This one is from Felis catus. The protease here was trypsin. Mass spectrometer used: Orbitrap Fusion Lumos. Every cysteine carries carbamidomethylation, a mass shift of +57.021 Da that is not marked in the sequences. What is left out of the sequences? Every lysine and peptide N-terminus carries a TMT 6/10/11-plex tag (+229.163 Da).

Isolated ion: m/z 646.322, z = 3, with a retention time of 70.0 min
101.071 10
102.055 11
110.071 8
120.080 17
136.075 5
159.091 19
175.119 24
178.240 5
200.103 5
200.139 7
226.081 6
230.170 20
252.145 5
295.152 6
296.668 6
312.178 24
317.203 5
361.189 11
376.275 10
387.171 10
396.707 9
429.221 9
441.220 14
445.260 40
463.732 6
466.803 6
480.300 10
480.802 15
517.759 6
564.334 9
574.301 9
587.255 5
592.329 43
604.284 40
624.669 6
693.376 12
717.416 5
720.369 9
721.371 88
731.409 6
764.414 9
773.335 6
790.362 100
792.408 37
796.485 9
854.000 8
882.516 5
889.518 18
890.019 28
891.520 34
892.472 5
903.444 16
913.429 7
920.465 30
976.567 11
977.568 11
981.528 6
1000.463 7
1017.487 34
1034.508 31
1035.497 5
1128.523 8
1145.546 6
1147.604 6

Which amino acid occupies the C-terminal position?
That is arginine (R).

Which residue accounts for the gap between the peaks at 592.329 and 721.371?
Gap of 129.042 observed, consistent with residue mass 129.043 for glutamate (E).

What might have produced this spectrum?
SQFEAQNIWYEHR (0.99)

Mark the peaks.
175.119 -> y1; 312.178 -> y2; 441.220 -> y3; 604.284 -> y4; 790.362 -> y5; 903.444 -> y6; 1017.487 -> y7; 1145.546 -> y8; 317.203 -> b1; 445.260 -> b2; 592.329 -> b3; 721.371 -> b4; 792.408 -> b5; 920.465 -> b6; 1034.508 -> b7; 295.152 -> y2-17; 587.255 -> y4-17; 773.335 -> y5-17; 387.171 -> y5-17^2; 1000.463 -> y7-17; 1128.523 -> y8-17; 564.334 -> a3; 693.376 -> a4; 764.414 -> a5; 892.472 -> a6; 200.103 -> internal-AQ; 101.071 -> imm. Q; 102.055 -> imm. E; 110.071 -> imm. H; 120.080 -> imm. F; 136.075 -> imm. Y; 159.091 -> imm. W; 230.170 -> tag ion

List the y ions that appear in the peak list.
y1, y2, y3, y4, y5, y6, y7 and y8.